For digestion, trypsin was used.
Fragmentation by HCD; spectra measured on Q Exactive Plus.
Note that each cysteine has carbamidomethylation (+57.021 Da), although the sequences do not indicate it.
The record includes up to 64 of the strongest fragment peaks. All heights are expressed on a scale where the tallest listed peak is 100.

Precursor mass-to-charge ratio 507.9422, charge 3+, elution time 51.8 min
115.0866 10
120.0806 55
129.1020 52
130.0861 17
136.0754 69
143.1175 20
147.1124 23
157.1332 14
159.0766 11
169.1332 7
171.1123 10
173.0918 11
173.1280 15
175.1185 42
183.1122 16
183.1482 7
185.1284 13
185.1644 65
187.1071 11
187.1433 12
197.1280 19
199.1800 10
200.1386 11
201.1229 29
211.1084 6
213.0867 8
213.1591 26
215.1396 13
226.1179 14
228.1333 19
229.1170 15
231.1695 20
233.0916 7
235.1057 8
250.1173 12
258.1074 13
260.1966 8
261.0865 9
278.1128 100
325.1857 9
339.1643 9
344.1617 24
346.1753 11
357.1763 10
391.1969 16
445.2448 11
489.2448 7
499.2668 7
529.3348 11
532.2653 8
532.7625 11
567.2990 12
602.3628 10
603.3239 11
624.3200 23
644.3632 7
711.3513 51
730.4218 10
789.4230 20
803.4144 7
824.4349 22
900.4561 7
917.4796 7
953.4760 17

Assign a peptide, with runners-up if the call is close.
LVEVQEISGPSHAR
Estimated confidence: 90%

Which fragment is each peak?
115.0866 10 unknown
120.0806 55 unknown
129.1020 52 unknown
130.0861 17 unknown
136.0754 69 unknown
143.1175 20 unknown
147.1124 23 unknown
157.1332 14 unknown
159.0766 11 unknown
169.1332 7 unknown
171.1123 10 unknown
173.0918 11 unknown
173.1280 15 unknown
175.1185 42 y1
183.1122 16 unknown
183.1482 7 unknown
185.1284 13 unknown
185.1644 65 a2
187.1071 11 unknown
187.1433 12 unknown
197.1280 19 unknown
199.1800 10 unknown
200.1386 11 unknown
201.1229 29 unknown
211.1084 6 unknown
213.0867 8 unknown
213.1591 26 b2
215.1396 13 unknown
226.1179 14 unknown
228.1333 19 unknown
229.1170 15 unknown
231.1695 20 unknown
233.0916 7 unknown
235.1057 8 unknown
250.1173 12 unknown
258.1074 13 unknown
260.1966 8 unknown
261.0865 9 unknown
278.1128 100 unknown
325.1857 9 unknown
339.1643 9 int(EVQ-H2O)
344.1617 24 unknown
346.1753 11 unknown
357.1763 10 int(EVQ)
391.1969 16 unknown
445.2448 11 unknown
489.2448 7 unknown
499.2668 7 unknown
529.3348 11 unknown
532.2653 8 y10-H2O++
532.7625 11 y10-NH3++
567.2990 12 y5
602.3628 10 unknown
603.3239 11 unknown
624.3200 23 y6
644.3632 7 unknown
711.3513 51 y7
730.4218 10 unknown
789.4230 20 unknown
803.4144 7 unknown
824.4349 22 y8
900.4561 7 unknown
917.4796 7 unknown
953.4760 17 y9

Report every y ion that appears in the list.
y1, y5, y6, y7, y8 and y9.

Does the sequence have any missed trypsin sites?
Missed cleavages: none.

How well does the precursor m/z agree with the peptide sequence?
theoretical_mz=507.9388; error=+6.6 ppm.

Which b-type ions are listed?
b2.